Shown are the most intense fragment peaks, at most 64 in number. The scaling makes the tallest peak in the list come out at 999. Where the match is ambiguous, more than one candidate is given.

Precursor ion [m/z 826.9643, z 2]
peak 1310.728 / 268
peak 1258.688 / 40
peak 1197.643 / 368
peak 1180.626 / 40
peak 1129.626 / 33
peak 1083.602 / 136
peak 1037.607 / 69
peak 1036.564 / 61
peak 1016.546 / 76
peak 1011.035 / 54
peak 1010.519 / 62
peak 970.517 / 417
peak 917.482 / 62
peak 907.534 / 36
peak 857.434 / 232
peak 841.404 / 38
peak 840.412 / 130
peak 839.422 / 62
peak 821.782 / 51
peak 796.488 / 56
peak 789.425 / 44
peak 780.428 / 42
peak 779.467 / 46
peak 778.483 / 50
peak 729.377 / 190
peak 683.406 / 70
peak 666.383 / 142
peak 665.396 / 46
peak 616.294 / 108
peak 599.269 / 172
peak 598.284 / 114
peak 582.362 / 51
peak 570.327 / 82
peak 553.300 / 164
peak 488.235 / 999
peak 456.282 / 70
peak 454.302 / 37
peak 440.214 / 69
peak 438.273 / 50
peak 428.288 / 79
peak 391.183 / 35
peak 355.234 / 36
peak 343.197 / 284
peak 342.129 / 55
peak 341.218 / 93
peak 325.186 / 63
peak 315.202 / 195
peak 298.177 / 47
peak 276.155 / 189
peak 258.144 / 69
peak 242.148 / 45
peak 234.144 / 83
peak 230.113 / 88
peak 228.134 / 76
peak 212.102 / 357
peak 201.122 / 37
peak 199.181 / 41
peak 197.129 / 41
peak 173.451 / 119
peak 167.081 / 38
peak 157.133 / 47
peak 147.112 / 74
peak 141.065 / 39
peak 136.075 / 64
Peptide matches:
1) GTAIINLLQLQPDEK 99%
Formula: C73H125N19O24
Intensity explained: 82%
Bonds covered: 12 of 14
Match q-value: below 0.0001
Precursor neutral mass: 1651.914 Da
Stretches of unproven order: G1-A3
Marked peaks:
b2-H2O	141.065
y1	147.112
b3-H2O	212.102
internal IN	228.134
b3	230.113
internal LQ	242.148
y2-H2O	258.144
y2	276.155
a4	315.202
b4-H2O	325.186
internal IIN	341.218
internal PDE	342.129
b4	343.197
internal LLQ	355.234
y3	391.183
a5	428.288
b5-H2O	438.273
internal IINL	454.302
b5	456.282
y4	488.235
b6-NH3	553.300
b6	570.327
y5-H2O	598.284
y5-NH3	599.269
y5	616.294
b7-H2O	665.396
b7-NH3	666.383
b7	683.406
y6	729.377
b8-H2O	778.483
b8-NH3	779.467
b8	796.488
y7-H2O	839.422
y7-NH3	840.412
y7	857.434
y8	970.517
y9	1083.602
y10-NH3	1180.626
y10	1197.643
y11	1310.728

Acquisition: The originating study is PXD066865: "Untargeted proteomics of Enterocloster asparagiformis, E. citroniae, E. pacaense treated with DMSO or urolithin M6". The sample: material: cell lysate; treatment: vehicle (DMSO); time: 4 h. Protein cleavage by trypsin. The mass spectrometer used for acquisition was Orbitrap Fusion.